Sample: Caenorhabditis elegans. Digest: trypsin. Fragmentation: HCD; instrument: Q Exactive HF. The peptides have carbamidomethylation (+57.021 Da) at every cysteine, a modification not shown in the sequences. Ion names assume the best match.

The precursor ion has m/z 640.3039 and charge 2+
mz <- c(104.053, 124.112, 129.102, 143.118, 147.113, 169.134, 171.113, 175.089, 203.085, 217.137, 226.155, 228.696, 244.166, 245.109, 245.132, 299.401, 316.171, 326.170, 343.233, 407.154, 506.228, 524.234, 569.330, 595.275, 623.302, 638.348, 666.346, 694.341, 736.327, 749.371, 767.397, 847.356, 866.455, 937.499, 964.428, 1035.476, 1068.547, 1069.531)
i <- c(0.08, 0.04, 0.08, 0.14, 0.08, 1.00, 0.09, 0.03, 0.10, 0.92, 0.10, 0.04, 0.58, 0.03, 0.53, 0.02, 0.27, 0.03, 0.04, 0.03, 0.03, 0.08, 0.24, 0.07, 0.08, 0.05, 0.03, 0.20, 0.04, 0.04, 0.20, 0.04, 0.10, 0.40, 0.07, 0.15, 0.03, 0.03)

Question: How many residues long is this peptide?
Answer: Peptide length = 11 residues.

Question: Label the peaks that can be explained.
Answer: y1 +K at 147.113; y2 +P at 244.166; y3 +V at 343.233; y5 +PE at 569.330; y6 +S[+79.9663] at 736.327; y9 +AVE at 1035.476; b2 +LM at 245.132; b3 +A at 316.171; y1-H2O at 129.102; y2-H2O at 226.155; y6-H3PO4 at 638.348; y7-H3PO4 at 767.397; y7-H2O at 847.356; y8-H3PO4 at 866.455; y9-H3PO4 at 937.499; y10-H3PO4 at 1068.547; a2 at 217.137; int(AV-CO) at 143.118; int(AV) at 171.113; int(MA-CO) at 175.089; int(MA) at 203.085; int(PEV) at 326.170; M immonium at 104.053

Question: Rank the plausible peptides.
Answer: LMAVES[+79.9663]PEVPK
Chance of being right: 0.99
Competing matches: n/a

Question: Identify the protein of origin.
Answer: Moesin/ezrin/radixin homolog 1 (frm-1, G5EEG8), residues 897 to 907.

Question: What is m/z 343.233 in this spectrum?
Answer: For m/z 343.233, the assignment is y3: the last 3 residues (VPK), charge 1+.

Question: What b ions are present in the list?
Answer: b2 and b3.